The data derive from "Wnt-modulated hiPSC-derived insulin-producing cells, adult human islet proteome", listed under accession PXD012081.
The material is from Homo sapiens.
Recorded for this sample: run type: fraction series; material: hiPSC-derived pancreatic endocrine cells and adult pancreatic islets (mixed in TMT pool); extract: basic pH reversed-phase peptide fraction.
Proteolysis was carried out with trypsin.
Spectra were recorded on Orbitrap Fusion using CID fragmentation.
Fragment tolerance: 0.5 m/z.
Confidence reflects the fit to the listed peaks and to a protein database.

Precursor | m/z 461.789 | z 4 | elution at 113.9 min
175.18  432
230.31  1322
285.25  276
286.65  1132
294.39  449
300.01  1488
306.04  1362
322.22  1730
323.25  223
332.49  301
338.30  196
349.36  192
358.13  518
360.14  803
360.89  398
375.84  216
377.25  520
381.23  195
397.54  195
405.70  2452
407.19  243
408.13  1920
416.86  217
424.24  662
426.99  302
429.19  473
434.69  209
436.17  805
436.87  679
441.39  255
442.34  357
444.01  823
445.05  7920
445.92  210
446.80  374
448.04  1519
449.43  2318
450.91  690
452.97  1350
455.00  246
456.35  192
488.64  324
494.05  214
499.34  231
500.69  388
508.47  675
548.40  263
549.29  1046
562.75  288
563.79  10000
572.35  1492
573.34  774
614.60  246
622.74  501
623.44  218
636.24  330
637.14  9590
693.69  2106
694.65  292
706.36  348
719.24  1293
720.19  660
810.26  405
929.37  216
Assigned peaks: 175.18 [y1 +R]; 322.22 [y2 +F]; 230.31 [y3^2 +H]; 572.35 [y4 +I]; 286.65 [y4^2]; 719.24 [y5 +F]; 360.14 [y5^2]; 416.86 [y6^2 +L]; 563.79 [b6^2]; 637.14 [b7^2 +F]; 693.69 [b8^2 +I]; 720.19 [y5 M+1]
Best candidate: (tmt)-K(tmt)QVTPLFIHFR - 99%
Elemental formula: C83[13C]8H144N20[15N]2O18
Calculated mass: 1843.1238 Da
Explained intensity: 45%
Backbone bonds with an ion: 6 of 10
Protein: Aminopeptidase N (ANPEP, P15144)
Position in protein: 724-734
Taxon: Homo sapiens
Precursor neutral mass: 1843.127 Da